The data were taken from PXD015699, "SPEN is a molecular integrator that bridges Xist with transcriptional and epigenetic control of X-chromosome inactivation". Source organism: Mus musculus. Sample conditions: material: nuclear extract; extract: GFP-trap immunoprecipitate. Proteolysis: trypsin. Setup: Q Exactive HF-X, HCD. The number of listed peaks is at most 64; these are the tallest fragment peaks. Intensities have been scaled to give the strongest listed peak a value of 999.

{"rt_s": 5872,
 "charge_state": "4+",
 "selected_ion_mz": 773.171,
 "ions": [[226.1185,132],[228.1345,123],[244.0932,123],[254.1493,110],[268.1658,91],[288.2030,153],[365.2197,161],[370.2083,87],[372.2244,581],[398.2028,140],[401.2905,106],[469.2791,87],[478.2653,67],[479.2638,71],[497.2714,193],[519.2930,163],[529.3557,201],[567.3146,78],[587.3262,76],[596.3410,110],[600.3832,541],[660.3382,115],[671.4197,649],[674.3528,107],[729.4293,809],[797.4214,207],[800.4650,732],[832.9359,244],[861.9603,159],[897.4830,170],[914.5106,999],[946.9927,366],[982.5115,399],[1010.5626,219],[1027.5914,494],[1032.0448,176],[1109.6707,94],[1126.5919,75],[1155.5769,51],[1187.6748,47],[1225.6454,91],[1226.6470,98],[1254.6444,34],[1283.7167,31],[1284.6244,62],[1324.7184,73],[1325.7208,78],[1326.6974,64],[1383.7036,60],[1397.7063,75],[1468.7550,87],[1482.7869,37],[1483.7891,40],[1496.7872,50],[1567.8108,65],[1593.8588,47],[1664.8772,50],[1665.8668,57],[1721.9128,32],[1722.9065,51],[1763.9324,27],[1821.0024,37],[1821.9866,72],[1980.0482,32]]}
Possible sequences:
#1 EGLPVALEKHILGFDTGDAVLNEAAQILR (prob. 90%)
Mods: none
Molecular formula: C138H225N37O43
Calculated mass: 3088.6557 Da
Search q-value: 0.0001
From protein: RNA transcription, translation and transport factor protein (RTRAF, Q9CQE8)
Precursor neutral mass: 3088.655 Da
Residues whose order the peaks leave open: E1-A6, L7-I11, L12-D18, A25-Q26, L28-R29
Peak annotations:
mz,ion
228.13,internal-LN
244.09,internal-NE
268.17,internal-GLP
288.20,y2
401.29,y3
478.27,b5-H2O
567.31,b6
600.38,y5
671.42,y6
800.47,y7
897.48,y8-NH3
914.51,y8
946.99,b18(2+)
982.51,b19(2+)
1010.56,y9-NH3
1027.59,y9
1032.04,b20(2+)
1187.67,b11
1567.81,y15-H2O
Probable co-eluting peptide: SGGPVVVLVQLEREEEVTGPVIAPLFPQK (4+, m/z 772.68): y3 372.22, b5 398.20, b6 497.27, y4 519.29, b7 596.34, y6 729.43, y10 1109.67, b16 1721.91